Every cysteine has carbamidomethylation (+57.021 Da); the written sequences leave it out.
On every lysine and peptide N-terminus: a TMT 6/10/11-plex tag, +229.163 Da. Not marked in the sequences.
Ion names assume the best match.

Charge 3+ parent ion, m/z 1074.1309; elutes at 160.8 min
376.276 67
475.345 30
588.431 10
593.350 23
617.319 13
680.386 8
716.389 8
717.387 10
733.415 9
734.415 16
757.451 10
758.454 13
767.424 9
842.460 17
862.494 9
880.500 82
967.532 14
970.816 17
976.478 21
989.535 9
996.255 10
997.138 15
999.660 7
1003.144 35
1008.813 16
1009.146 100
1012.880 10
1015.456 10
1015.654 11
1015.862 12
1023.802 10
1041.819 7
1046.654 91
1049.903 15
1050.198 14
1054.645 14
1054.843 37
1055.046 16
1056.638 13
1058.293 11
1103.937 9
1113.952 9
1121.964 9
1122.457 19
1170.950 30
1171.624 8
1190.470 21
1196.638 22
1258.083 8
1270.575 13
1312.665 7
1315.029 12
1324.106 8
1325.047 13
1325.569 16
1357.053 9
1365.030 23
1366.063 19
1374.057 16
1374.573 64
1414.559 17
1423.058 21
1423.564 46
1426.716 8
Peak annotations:
376.276  y1 +K
475.345  y2 +V
588.431  y3 +L
842.460  y5 +SS[Phospho]
989.535  y6 +F
1270.575  y8 +S[Phospho]N
1012.880  y14++
1170.950  y17++ +STQ
593.350  b3 +SYI
680.386  b4 +S
880.500  b6 +TV
967.532  b7 +S
1196.638  b9 +TQ
1121.964  y17-H3PO4++
862.494  b6-H2O
1122.457  y17-H3PO4++ M+1
Sequence: SYISTVSTQDNDS[Phospho]DQS[Phospho]NFSS[Phospho]LVK - 0.45; SYISTVSTQDNDS[Phospho]DQS[Phospho]NFS[Phospho]SLVK - 0.40
Organism: Plasmodium falciparum; Precursor neutral mass: 3219.371 Da

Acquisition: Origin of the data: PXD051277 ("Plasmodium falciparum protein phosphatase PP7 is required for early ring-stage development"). Taxon: Plasmodium falciparum 3D7. Sample details: strain: 3D7 DiCre PP7-HA:loxP; material: schizonts (saponin-lysed parasite pellet); medium: RPMI 1640 with Albumax II in human erythrocytes; extract: SMOAC phosphopeptide enrichment, basic reversed-phase fractionation; tmt channels: vehicle (DMSO) vs rapamycin-induced PP7 disruption, 5 each; fraction: fraction 4. Proteolysis was carried out with trypsin. Setup: Orbitrap Eclipse, CID.